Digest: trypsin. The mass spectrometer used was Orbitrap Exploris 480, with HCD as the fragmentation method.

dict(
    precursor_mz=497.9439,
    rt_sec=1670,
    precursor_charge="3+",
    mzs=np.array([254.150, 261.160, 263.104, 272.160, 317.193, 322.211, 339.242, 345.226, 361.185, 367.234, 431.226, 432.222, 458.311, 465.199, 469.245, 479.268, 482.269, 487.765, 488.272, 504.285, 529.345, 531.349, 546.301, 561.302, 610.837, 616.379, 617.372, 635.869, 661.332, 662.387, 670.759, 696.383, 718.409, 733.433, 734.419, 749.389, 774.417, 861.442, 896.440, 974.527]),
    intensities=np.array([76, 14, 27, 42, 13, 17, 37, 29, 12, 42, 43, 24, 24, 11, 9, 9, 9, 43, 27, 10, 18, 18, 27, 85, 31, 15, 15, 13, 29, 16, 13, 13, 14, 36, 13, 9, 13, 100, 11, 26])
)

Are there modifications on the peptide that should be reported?
No, there is none to report.

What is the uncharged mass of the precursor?
Applying (m/z − 1.00728) × 3 yields 1490.810 Da.

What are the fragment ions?
861.442 (y8), 561.302 (y10^2+), 254.150 (b3-H2O), 431.226 (y8^2+), 487.765 (y9^2+), 272.160 (b3), 610.837 (y11^2+), 661.332 (y6), 546.301 (y5), 974.527 (y9), 718.409 (b7), 261.160 (internal-FI), 774.417 (y7), 361.185 (y3)

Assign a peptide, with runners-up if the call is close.
TGLVFISLDGKGER (99%)

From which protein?
Fructokinase (cscK, Q1D7T3), residues 99 to 112.